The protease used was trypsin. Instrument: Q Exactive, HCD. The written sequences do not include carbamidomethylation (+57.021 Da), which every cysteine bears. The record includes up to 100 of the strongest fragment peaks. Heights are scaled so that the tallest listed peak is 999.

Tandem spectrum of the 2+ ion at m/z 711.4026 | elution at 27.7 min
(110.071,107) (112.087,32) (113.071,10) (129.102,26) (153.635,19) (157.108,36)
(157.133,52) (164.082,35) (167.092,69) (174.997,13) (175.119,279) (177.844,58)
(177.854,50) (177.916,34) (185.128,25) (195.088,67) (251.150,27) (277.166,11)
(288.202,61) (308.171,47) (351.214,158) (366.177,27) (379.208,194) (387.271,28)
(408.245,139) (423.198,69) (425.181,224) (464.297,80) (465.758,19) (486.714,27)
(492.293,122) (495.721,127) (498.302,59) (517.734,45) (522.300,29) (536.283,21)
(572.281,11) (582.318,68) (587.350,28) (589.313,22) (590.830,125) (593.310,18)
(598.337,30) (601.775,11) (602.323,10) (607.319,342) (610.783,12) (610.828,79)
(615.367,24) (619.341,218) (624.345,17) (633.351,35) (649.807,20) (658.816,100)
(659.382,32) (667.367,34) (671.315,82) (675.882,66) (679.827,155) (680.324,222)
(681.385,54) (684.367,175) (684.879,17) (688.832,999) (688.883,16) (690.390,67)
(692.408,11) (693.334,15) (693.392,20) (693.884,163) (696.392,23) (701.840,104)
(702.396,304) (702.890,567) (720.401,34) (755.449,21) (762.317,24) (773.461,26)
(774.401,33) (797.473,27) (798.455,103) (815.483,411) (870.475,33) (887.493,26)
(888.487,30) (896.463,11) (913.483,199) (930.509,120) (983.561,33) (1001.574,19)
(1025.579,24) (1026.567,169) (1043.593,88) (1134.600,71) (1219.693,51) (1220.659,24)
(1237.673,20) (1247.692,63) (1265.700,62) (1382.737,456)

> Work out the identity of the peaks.
175.119 → y1 +R
288.202 → y2 +L
615.367 → y5 +GNR
702.396 → y6 +S
815.483 → y7 +L
408.245 → y7^2
930.509 → y8 +D
465.758 → y8^2
1043.593 → y9 +L
522.300 → y9^2
590.830 → y10^2 +H
1237.673 → y11 +G
619.341 → y11^2
675.882 → y12^2 +L
185.128 → b2 +AL
379.208 → b4 +GH
492.293 → b5 +L
607.319 → b6 +D
720.401 → b7 +L
1134.600 → b11
1247.692 → b12 +L
624.345 → b12^2
157.108 → y1-H2O
598.337 → y5-NH3
797.473 → y7-H2O
798.455 → y7-NH3
913.483 → y8-NH3
1025.579 → y9-H2O
1026.567 → y9-NH3
582.318 → y10-NH3^2
610.828 → y11-NH3^2
667.367 → y12-NH3^2
589.313 → b6-H2O
157.133 → a2
351.214 → a4
464.297 → a5
692.408 → a7
1219.693 → a12
702.890 → precursor-NH3^2
167.092 → internal-GH-CO
195.088 → internal-GH
251.150 → internal-HL
308.171 → internal-LGH
366.177 → internal-HLD
423.198 → internal-GHLD
110.071 → immonium H
112.087 → immonium R-NH3

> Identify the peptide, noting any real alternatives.
ALGHLDLSGNRLR
Probability correct: 99%
Alternative assignments: n/a

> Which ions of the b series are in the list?
b2, b4, b5, b6, b7, b11 and b12.

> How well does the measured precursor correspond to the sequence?
The calculated value is m/z 711.4022, and the resulting error is +0.5 ppm.